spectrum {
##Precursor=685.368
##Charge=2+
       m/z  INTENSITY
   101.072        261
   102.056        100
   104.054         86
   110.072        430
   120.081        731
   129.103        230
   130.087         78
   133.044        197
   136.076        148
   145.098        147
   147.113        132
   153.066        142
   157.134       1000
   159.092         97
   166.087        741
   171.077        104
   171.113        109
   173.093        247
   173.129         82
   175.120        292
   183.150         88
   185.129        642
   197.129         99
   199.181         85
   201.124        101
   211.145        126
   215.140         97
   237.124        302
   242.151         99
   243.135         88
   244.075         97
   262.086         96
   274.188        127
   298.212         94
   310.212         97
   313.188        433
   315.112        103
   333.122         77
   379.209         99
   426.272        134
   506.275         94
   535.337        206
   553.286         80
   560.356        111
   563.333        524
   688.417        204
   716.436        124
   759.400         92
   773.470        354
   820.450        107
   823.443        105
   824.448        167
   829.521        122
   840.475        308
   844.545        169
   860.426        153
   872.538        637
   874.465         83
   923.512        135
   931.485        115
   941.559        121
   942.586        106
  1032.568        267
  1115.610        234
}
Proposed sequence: AIQIHPLVC(+57.02)TAF
Match probability: 99%
PTMs: carbamidomethylation on C9 | Formula: C63H100N16O16S | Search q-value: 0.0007 | Observed mass: 1368.721 Da | Order not fixed by the main ion series: A1-I2, P6-L7
Annotated peaks: 157.13 [a_2] | 166.09 [y_1] | 120.08 [immonium F] | 185.13 [b_2] | 872.54 [b_8] | 563.33 [b_5] | 313.19 [b_3] | 110.07 [immonium H] | 773.47 [b_7] | 237.12 [y_2] | 1032.57 [b_9] | 101.07 [immonium Q] | 173.09 [internal TA] | 1115.61 [b_10-18] | 535.34 [a_5] | 133.04 [immonium C(cam)] | 844.55 [a_8] | 145.10 [internal TA-28] | 426.27 [b_4] | 211.15 [internal PL] | 315.11 [internal C(+57.02)TA-18] | 242.15 [internal IQ] | 379.21 [internal QIH] | 310.21 [internal PLV] | 244.08 [internal C(+57.02)T-18] | 262.09 [internal C(+57.02)T] | 183.15 [internal PL-28] | 333.12 [internal C(+57.02)TA]

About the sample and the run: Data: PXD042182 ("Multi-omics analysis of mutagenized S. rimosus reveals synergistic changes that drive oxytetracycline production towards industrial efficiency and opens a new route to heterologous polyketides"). Species of origin: Streptomyces rimosus subsp. rimosus. Recorded for this sample: material: cells. Proteolysis was carried out with trypsin. Analysis was carried out on Q Exactive HF. Note that fragments of known charge are reported as if singly charged.